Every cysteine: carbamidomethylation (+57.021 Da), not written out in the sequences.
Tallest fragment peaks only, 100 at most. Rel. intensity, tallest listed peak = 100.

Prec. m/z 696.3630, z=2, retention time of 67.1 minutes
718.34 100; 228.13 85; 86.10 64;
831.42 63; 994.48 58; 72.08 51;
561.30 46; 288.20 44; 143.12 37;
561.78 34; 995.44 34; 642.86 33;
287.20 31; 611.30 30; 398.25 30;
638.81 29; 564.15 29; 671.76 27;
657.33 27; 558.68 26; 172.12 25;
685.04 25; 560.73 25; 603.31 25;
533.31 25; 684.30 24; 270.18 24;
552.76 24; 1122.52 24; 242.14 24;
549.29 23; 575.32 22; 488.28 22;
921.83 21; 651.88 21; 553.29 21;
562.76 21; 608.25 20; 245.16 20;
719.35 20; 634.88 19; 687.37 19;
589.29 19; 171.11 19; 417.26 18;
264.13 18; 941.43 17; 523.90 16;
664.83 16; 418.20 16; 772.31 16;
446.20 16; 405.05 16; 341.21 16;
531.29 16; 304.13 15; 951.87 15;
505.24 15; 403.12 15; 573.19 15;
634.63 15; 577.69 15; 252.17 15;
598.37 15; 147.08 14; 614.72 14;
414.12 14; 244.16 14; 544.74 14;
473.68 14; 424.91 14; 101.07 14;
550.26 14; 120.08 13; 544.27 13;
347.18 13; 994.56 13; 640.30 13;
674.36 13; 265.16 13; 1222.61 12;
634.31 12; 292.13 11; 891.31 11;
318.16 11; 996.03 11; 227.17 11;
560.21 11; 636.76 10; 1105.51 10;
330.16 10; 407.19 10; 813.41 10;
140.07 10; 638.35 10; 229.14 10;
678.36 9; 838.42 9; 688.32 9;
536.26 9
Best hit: GLVQYLN[+0.9840]DAELR
Reliability: 0.99
PTMs: deamidation on N7
Formula: C61H98N16O21
Monoisotopic mass: 1390.7092 Da
Error: +1.6 ppm
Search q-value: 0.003
From protein: Small ribosomal subunit protein uS9 (rps9P, I3R8A3)
Protein's organism: Haloferax mediterranei
Measured neutral mass: 1390.711 Da
Fragment annotation:
288.20	y2
488.28	y4
603.31	y5
718.34	y6
831.42	y7
994.48	y8
1122.52	y9
561.78	y9(2+)
611.30	y10(2+)
171.11	b2
270.18	b3
398.25	b4
561.30	b5
813.41	y7-18
1105.51	y9-17
544.27	b5-17
143.12	a2
533.31	a5
687.37	parent-18(2+)
72.08	Imm-V
86.10	Imm-L/I
101.07	Imm-Q

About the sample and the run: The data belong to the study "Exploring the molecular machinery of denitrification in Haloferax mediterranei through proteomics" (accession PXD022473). Sample organism: Haloferax mediterranei ATCC 33500. The sample: strain: R-4 (ATCC 33500); material: membrane fraction (detergent micelles); genotype: wild type; treatment: anaerobic with 50 mM nitrate (denitrifying); time: 6 days anaerobic incubation; medium: 20% salt water with 0.5% yeast extract; extract: Triton X-100 solubilised membrane proteins; method: reversed-phase peptide LC, positive ESI QTOF, Auto MS/MS. Enzymatic digestion was performed using trypsin. Ions fragmented via CID.